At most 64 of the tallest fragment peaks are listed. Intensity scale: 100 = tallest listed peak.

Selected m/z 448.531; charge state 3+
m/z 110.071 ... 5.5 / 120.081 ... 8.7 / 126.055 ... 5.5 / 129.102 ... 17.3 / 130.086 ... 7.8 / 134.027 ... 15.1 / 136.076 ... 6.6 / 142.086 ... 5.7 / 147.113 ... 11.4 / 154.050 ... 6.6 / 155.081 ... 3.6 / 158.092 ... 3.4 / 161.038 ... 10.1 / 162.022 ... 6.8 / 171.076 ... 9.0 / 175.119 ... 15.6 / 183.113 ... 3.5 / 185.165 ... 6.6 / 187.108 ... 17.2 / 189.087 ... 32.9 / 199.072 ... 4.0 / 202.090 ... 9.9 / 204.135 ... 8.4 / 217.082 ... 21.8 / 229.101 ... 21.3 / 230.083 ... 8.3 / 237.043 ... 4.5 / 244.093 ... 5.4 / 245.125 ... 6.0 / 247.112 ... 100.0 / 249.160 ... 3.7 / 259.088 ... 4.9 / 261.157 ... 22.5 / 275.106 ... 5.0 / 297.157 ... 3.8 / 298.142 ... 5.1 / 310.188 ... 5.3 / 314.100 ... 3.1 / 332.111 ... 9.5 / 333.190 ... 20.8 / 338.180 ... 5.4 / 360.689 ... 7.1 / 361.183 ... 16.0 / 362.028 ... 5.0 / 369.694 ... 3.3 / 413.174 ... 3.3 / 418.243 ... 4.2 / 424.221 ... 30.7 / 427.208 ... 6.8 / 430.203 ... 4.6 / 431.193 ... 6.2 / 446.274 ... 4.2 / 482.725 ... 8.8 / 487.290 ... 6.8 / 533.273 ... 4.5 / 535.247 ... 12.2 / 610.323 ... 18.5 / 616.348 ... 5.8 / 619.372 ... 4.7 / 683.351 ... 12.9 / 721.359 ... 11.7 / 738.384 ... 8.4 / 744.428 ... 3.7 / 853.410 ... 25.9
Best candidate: C(cm)ISEDQK(cm)YGGK [favoured]
Fragment annotation:
mz,ion
247.112,a2
189.087,internal SE-CO
424.221,y4
853.410,y7
261.157,y3
217.082,internal SE
610.323,y5
129.102,y1-H2O
187.108,y2-NH3
361.183,y6-NH3++
134.027,a1
535.247,y9++
721.359,y6-NH3
147.113,y1
332.111,internal SED
482.725,y8-H2O++
204.135,y2
738.384,y6
130.086,y1-NH3
427.208,y7++
136.076,Y immonium
244.093,internal DQ
275.106,b2
199.072,internal SE-H2O
369.694,y6++
314.100,internal SED-H2O

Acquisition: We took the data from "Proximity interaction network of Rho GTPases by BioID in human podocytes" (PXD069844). The sample was prepared from Homo sapiens. Recorded for this sample: material: immortalized podocytes, streptavidin pulldown; treatment: BioID bait Rac1; genotype: nucleotide-free mutant. The enzyme used for digestion was trypsin. The instrument in this experiment was Orbitrap Fusion.